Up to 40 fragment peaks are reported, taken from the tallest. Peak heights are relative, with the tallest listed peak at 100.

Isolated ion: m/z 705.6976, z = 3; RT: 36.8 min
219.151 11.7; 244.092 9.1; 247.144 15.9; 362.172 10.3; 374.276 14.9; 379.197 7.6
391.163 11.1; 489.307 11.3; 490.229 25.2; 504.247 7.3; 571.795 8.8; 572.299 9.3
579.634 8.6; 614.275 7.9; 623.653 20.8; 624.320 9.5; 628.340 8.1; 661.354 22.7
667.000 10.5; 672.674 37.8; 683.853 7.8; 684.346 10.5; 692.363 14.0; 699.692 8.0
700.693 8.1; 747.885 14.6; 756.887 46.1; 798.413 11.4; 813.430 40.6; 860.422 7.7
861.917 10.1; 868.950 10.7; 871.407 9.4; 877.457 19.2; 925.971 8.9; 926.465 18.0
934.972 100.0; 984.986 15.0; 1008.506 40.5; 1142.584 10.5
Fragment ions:
* 374.276 = y3 +VKK
* 489.307 = y4 +D
* 661.354 = y6 +GD
* 798.413 = y7 +H
* 1142.584 = y10 +SKE
* 571.795 = y10²⁺
* 628.340 = y11²⁺ +I
* 692.363 = y12²⁺ +Q
* 756.887 = y13²⁺ +E
* 813.430 = y14²⁺ +I
* 877.457 = y15²⁺ +Q
* 934.972 = y16²⁺ +D
* 623.653 = y16³⁺
* 1008.506 = y17²⁺ +F
* 672.674 = y17³⁺
* 247.144 = b2 +VF
* 362.172 = b3 +D
* 490.229 = b4 +Q
* 860.422 = b7 +IEQ
* 871.407 = b15²⁺
* 984.986 = b17²⁺ +VK
* 683.853 = y12-NH3²⁺
* 747.885 = y13-H2O²⁺
* 868.950 = y15-NH3²⁺
* 925.971 = y16-H2O²⁺
* 926.465 = y16-NH3²⁺
* 219.151 = a2
* 699.692 = precursor-H2O³⁺
* 244.092 = internal DQ
* 391.163 = internal FDQ
* 504.247 = internal FDQI
* 572.299 = y10²⁺ 13C
Peptide: VFDQIEQISKEHGDDVKK, probability 0.99
Elemental formula: C92H147N25O32
Calculated mass: 2114.0644 Da
Error: +3.1 ppm
Share of listed intensity explained: 89%
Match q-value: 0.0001
Observed mass: 2114.071 Da

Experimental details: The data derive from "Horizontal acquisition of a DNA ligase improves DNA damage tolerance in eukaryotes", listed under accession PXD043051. Species sampled: Adineta vaga. The sample: material: whole animal soluble protein extract. Proteolytic enzyme: trypsin. The mass spectrometer used for acquisition was timsTOF Pro.